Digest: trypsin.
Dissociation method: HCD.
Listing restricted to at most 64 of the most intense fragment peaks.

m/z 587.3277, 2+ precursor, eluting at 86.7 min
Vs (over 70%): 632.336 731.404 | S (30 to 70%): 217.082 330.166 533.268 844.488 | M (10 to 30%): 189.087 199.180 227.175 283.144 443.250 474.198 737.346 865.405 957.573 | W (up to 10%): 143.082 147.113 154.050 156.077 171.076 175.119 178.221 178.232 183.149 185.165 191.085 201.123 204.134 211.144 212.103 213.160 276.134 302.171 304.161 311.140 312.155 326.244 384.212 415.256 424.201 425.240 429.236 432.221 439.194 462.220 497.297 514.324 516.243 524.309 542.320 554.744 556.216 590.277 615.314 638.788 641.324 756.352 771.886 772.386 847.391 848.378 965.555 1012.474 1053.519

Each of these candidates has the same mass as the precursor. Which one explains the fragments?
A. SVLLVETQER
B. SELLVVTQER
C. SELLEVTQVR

The answer is SELLVVTQER, option B.

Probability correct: 0.99
Interpreted peaks: 175.119 [y1] | 185.165 [internal LV-CO] | 189.087 [a2] | 199.180 [internal LL-CO] | 201.123 [internal VT] | 213.160 [internal LV] | 217.082 [b2] | 227.175 [internal LL] | 302.171 [a3] | 304.161 [y2] | 312.155 [b3-H2O] | 326.244 [internal LLV] | 330.166 [b3] | 415.256 [a4] | 425.240 [b4-H2O] | 432.221 [y3] | 443.250 [b4] | 514.324 [a5] | 516.243 [y4-NH3] | 524.309 [b5-H2O] | 533.268 [y4] | 542.320 [b5] | 615.314 [y5-NH3] | 632.336 [y5] | 731.404 [y6] | 844.488 [y7] | 957.573 [y8]